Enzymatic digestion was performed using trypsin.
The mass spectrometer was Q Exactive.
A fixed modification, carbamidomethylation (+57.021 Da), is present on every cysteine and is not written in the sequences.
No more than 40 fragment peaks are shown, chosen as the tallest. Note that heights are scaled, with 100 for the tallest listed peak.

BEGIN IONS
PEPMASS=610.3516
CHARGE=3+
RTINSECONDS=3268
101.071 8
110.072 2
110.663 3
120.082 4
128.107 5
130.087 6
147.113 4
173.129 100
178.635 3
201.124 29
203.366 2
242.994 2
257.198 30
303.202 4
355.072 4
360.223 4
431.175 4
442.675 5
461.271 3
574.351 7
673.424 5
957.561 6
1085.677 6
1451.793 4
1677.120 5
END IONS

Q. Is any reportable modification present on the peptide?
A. No, there is none to report.

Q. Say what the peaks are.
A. 147.113 y1; 303.202 y3; 360.223 y4; 461.271 y5; 574.351 y6; 673.424 y7; 957.561 y10; 1085.677 y11; 201.124 b2; 130.087 y1-NH3; 1451.793 b14-H2O; 173.129 a2; 431.175 internal TVDD

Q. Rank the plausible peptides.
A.
#1 TVTVDDIKNGIVLTGGVK - 99%

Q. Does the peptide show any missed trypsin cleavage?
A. 1, namely after K8.

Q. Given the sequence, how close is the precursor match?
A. Computed m/z 610.3508, giving +1.3 ppm error.

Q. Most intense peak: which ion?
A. For m/z 173.129, the assignment is a2: the first 2 residues (TV), charge 1+, minus CO.